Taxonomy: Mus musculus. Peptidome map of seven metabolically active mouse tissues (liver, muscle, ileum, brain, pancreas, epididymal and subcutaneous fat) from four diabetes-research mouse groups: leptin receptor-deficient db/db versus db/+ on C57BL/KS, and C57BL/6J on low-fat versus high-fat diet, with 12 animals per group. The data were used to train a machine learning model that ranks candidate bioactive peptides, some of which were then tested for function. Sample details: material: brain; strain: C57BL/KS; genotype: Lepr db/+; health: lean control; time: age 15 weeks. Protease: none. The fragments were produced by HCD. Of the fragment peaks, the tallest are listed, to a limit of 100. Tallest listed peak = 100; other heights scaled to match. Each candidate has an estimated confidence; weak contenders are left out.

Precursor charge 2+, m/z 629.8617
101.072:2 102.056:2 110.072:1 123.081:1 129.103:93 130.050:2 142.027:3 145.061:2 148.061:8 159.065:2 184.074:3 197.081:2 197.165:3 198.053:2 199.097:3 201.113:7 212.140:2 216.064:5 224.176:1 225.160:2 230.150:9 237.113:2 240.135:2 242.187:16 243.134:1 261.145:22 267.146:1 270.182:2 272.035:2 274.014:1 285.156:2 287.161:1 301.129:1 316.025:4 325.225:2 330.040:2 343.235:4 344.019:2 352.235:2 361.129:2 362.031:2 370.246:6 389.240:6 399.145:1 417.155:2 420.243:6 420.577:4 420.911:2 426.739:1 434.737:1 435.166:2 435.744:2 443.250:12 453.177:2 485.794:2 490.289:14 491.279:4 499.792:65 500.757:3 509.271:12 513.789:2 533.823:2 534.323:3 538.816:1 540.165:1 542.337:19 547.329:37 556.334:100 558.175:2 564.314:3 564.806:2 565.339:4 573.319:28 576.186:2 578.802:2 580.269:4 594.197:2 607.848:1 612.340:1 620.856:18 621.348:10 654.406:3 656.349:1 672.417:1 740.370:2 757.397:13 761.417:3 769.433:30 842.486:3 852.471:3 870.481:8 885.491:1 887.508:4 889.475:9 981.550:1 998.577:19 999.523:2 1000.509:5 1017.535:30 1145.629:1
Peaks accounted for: 101.072 = imm(Q), 102.056 = imm(E), 130.050 = y1-H2O, 148.061 = y1, 212.140 = TK-H2O internal, 224.176 = b2-H2O, 225.160 = b2-NH3, 230.150 = TK internal, 242.187 = b2, 243.134 = y2-H2O, 261.145 = y2, 325.225 = TKL-H2O internal, 343.235 = TKL internal, 352.235 = b3-H2O, 370.246 = b3, 389.240 = y3, 426.739 = b7-H2O(2+), 435.744 = b7(2+), 490.289 = y4, 491.279 = b8-NH3(2+), 499.792 = b8(2+), 500.757 = y8-NH3(2+), 509.271 = y8(2+), 547.329 = b9-H2O(2+), 556.334 = b9(2+), 564.314 = y9-H2O(2+), 564.806 = y9-NH3(2+), 573.319 = y9(2+), 620.856 = prec-H2O(2+), 621.348 = prec-NH3(2+), 654.406 = b5, 761.417 = y6, 769.433 = b6, 842.486 = a7, 852.471 = b7-H2O, 870.481 = b7, 889.475 = y7, 981.550 = b8-NH3, 998.577 = b8, 999.523 = y8-H2O, 1000.509 = y8-NH3, 1017.535 = y8, 1145.629 = y9
First choice: IKQQRDTKLE
Match probability: 99%
Modified residues: none
Calculated mass: 1257.7041 Da
Intensity explained: 66%
Cleavages seen: 9 of 9
Protein: Glucose-6-phosphate isomerase (Gpi, P06745)
Residues the ladder does not order: none